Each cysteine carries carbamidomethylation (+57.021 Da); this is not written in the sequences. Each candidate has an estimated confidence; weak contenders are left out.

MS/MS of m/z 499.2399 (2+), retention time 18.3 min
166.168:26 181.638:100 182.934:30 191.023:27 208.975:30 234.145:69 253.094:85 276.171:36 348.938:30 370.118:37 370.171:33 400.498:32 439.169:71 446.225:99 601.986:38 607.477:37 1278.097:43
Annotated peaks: y4 (446.23); b2 (253.09); b3 (439.17); y2 (234.15)
Putative peptide: DHWIPDSK, 95%
Calculated mass: 996.4665 Da; Error: -1.2 ppm; Matched intensity: 39%; Bonds covered: 4 of 7; Taxon: Saccharomyces cerevisiae; Stretches of unproven order: D1-H2, P5-D6, S7-K8

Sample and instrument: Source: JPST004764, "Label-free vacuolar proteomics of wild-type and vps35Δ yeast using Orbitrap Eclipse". Species sampled: Saccharomyces cerevisiae. Cleavage enzyme: trypsin. Instrument used: Orbitrap Eclipse. Fragmentation used: HCD.